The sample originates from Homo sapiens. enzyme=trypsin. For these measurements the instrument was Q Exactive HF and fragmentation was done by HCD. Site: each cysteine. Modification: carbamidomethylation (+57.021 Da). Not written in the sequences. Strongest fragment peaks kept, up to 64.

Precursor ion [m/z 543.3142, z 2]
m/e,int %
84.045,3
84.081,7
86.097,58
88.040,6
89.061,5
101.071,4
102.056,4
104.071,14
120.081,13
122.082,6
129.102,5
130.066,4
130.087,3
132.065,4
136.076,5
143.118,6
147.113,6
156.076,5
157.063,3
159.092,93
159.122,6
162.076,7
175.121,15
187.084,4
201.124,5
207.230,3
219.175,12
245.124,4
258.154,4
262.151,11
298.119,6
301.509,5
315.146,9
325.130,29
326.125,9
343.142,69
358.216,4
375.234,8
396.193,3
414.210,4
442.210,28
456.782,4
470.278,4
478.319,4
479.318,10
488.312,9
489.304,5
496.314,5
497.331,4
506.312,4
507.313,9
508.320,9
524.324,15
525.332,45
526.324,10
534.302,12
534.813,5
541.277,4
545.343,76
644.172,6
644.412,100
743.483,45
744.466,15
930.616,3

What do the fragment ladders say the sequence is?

The precursor, m/z 543.3142 with charge state 2+, has neutral mass 1084.614 Da.

y ions: C-terminus first, starting mass water plus a proton (19.018):
y1 175.121: +156.103 = R
y2 262.151: +87.030 = S
y3 375.234: +113.083 = L/I
y4 488.312: +113.078 = L/I
y5 545.343: +57.031 = G
y6 644.412: +99.069 = V
y7 743.483: +99.071 = V
What is left from the last y ion to MH+: 342.14 = a gap, not read here

b ions in order from the N-terminus, measured from a proton (1.007):
b1 157.063: +156.056 = Q with the terminal +27.99
b2 343.142: +186.079 = W
b3 442.210: +99.068 = V
b4 541.277: +99.067 = V

Peptide matched to the spectrum: (fo)-QWVVGLLSR, computed mass 1084.603 Da. Telling L from I takes more than these masses.

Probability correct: 0.90
Annotated peaks: 644.412 is y6 | 159.092 is immonium W | 545.343 is y5 | 343.142 is b2 | 86.097 is immonium L/I | 743.483 is y7 | 325.130 is b2-H2O | 442.210 is b3 | 175.121 is y1 | 534.302 is precursor-H2O^2 | 262.151 is y2 | 488.312 is y4 | 315.146 is a2 | 375.234 is y3 | 201.124 is int LS | 541.277 is b4 | 245.124 is y2-NH3 | 414.210 is a3 | 101.071 is immonium Q | 157.063 is b1 | 84.045 is immonium Q-NH3